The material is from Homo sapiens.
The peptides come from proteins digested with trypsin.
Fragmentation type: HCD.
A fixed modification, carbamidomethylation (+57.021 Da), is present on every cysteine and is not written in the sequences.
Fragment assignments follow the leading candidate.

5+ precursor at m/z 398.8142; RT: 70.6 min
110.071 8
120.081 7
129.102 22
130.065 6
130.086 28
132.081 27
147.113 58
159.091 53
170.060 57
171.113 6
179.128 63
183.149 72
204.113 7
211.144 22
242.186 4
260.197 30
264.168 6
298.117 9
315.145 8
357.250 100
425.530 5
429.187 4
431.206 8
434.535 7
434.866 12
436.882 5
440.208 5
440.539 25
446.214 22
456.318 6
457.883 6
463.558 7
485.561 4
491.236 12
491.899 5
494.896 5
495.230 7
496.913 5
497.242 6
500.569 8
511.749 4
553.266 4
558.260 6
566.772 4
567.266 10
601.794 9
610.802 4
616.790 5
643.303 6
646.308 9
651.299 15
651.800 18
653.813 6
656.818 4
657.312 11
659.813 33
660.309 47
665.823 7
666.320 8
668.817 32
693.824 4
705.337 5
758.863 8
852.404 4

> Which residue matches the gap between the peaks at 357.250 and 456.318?
Gap: 99.068 | Match: valine (V) | Residue mass: 99.068

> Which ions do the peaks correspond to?
147.113 y1 +K; 260.197 y2 +I; 357.250 y3 +P; 179.128 y3++; 456.318 y4 +V; 315.145 b2 +WQ; 429.187 b3 +N; 668.817 b11++; 446.214 b11+++; 129.102 y1-H2O; 130.086 y1-NH3; 242.186 y2-H2O; 298.117 b2-NH3; 616.790 b10-NH3++; 659.813 b11-H2O++; 660.309 b11-NH3++; 758.863 b13-H2O++; 183.149 int PI-CO; 211.144 int PI; 110.071 immonium H; 120.081 immonium F; 159.091 immonium W

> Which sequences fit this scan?
WQNVHFHRSGSPTVPIK
Confidence: almost certain, 99%
Lower-ranked matches: none

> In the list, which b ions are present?
b2, b3 and b11.